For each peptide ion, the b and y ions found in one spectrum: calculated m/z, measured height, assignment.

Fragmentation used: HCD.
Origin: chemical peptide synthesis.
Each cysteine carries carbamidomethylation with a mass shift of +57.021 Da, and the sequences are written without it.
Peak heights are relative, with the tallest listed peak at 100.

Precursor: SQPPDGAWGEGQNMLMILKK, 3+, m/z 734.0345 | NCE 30
* 147.1128,6 y1
* 216.0979,35 b2
* 275.2078,4 y2
* 313.1506,2 b3
* 388.2918,7 y3
* 501.3759,5 y4
* 588.3356,1 y10^2
* 632.4164,7 y5
* 745.5004,9 y6
* 774.4073,2 y13^2
* 838.4366,4 y15^2
* 876.5410,6 y7
* 895.9500,2 y16^2
* 944.4764,19 y17^2
* 990.5839,7 y8
* 993.0028,100 y18^2
* 1361.7279,2 y12

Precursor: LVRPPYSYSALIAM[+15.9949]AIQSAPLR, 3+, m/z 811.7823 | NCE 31
* 175.1190,52 y1
* 288.2030,13 y2
* 369.2609,12 b3
* 385.2558,100 y3
* 456.2929,33 y4
* 532.2822,24 b9^2
* 543.3250,82 y5
* 567.8007,67 b10^2
* 624.3428,56 b11^2
* 671.3835,100 y6
* 680.8848,31 b12^2
* 716.4034,32 b13^2
* 784.4676,64 y7
* 789.9211,27 b14^2
* 825.4396,31 b15^2
* 855.5047,54 y8
* 1002.5401,54 y9
* 1063.5571,16 b9
* 1073.5719,58 b20^2
* 1073.5771,58 y10
* 1134.5942,53 b10
* 1186.6613,27 y11
* 1247.6783,71 b11
* 1360.7623,17 b12

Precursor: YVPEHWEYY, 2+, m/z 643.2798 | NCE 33
* 182.0812,92 y1
* 263.1390,51 b2
* 345.1445,55 y2
* 512.2140,12 y7^2
* 660.2664,7 y4
* 797.3253,55 y5
* 812.3726,9 b6
* 926.3679,6 y6
* 941.4152,22 b7
* 1023.4207,100 y7
* 1122.4891,6 y8

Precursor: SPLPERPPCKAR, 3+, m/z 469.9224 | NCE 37
* 175.1190,15 y1
* 185.0921,18 b2
* 246.1561,1 y2
* 298.1761,3 b3
* 316.1709,1 y5^2
* 364.6972,4 y6^2
* 374.2510,1 y3
* 442.7478,11 y7^2
* 507.2691,7 y8^2
* 534.2817,1 y4
* 555.7955,100 y9^2
* 612.3375,18 y10^2
* 617.3240,1 b11^2
* 631.3344,4 y5
* 660.8639,3 y11^2
* 728.3872,23 y6

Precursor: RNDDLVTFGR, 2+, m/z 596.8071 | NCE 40
* 175.1190,100 y1
* 232.1404,14 y2
* 271.1513,13 b2
* 379.2088,14 y3
* 386.1783,52 b3
* 404.2216,7 y7^2
* 480.2565,21 y4
* 501.2052,88 b4
* 614.2892,38 b5
* 692.4090,67 y6
* 713.3577,28 b6
* 807.4359,35 y7
* 814.4053,20 b7
* 922.4629,17 y8
* 961.4738,6 b8
* 1018.4952,9 b9
* 1036.5059,29 y9

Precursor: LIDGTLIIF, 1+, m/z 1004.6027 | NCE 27
* 166.0863,4 y1
* 227.1754,19 b2
* 279.1703,14 y2
* 342.2024,9 b3
* 500.2715,89 b5
* 613.3555,100 b6
* 726.4396,51 b7

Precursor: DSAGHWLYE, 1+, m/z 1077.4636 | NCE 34
* 148.0604,1 y1
* 311.1237,10 y2
* 331.1248,2 b4
* 424.2078,3 y3
* 468.1837,100 b5
* 610.2871,7 y4
* 654.2631,78 b6
* 747.3461,5 y5
* 767.3471,42 b7
* 804.3675,1 y6
* 930.4105,10 b8

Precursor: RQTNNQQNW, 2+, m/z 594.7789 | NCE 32
* 205.0972,28 y1
* 285.1670,26 b2
* 319.1401,29 y2
* 371.6832,36 b6^2
* 386.2146,27 b3
* 500.2576,35 b4
* 614.3005,86 b5
* 742.3591,100 b6
* 870.4177,91 b7
* 984.4606,60 b8

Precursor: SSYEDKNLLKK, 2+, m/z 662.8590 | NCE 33
* 147.1128,100 y1
* 175.0713,42 b2
* 275.2078,89 y2
* 338.1347,12 b3
* 388.2918,31 y3
* 467.1772,12 b4
* 501.3759,24 y4
* 575.8270,12 y9^2
* 582.2042,11 b5
* 615.4188,25 y5
* 619.3430,10 y10^2

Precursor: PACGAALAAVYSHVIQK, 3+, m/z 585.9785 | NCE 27
* 147.1128,53 y1
* 169.0972,65 b2
* 275.1714,16 y2
* 329.1278,35 b3
* 388.2554,13 y3
* 437.7427,39 y7^2
* 457.1864,13 b5
* 528.2235,28 b6
* 624.3828,17 y5
* 635.3058,16 b13^2
* 641.3076,35 b7
* 684.8401,28 b14^2
* 711.4148,60 y6
* 714.4039,74 y14^2
* 741.3821,28 b15^2
* 783.3818,69 b9
* 794.4193,100 y15^2
* 805.4114,35 b16^2
* 829.9378,69 y16^2
* 874.4781,93 y7
* 882.4502,21 b10
* 973.5466,29 y8
* 1044.5836,25 y9
* 1115.6207,20 y10

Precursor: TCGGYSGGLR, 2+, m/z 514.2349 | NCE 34
* 175.1190,30 y1
* 262.0856,15 b2
* 402.2459,10 y4
* 463.7111,14 y9^2
* 489.2780,24 y5
* 652.3413,8 y6
* 709.3628,15 y7
* 766.3842,100 y8
* 926.4149,7 y9

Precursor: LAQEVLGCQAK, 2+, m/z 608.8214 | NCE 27
* 147.1128,15 y1
* 185.1284,20 b2
* 218.1499,11 y2
* 313.1870,27 b3
* 338.6760,4 y6^2
* 346.2085,6 y3
* 388.2102,3 y7^2
* 442.2296,25 b4
* 506.2391,11 y4
* 516.7607,25 y9^2
* 541.2980,25 b5
* 552.2793,8 y10^2
* 563.2606,100 y5
* 654.3821,10 b6
* 676.3447,89 y6
* 775.4131,50 y7
* 871.4342,3 b8
* 904.4557,50 y8
* 1032.5143,19 y9
* 1103.5514,13 y10

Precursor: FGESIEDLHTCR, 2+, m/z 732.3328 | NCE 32
* 175.1190,28 y1
* 205.0972,45 b2
* 334.1397,24 b3
* 335.1496,16 y2
* 401.1872,3 y6^2
* 421.1718,25 b4
* 436.1973,46 y3
* 465.7085,8 y7^2
* 522.2505,11 y8^2
* 534.2559,6 b5
* 565.7666,27 y9^2
* 573.2562,55 y4
* 630.2879,12 y10^2
* 658.7986,19 y11^2
* 663.2985,2 b6
* 686.3403,61 y5
* 778.3254,6 b7
* 801.3672,54 y6
* 930.4098,100 y7
* 1028.4684,6 b9
* 1043.4939,36 y8
* 1129.5160,3 b10
* 1130.5259,39 y9
* 1259.5685,9 y10
* 1316.5900,17 y11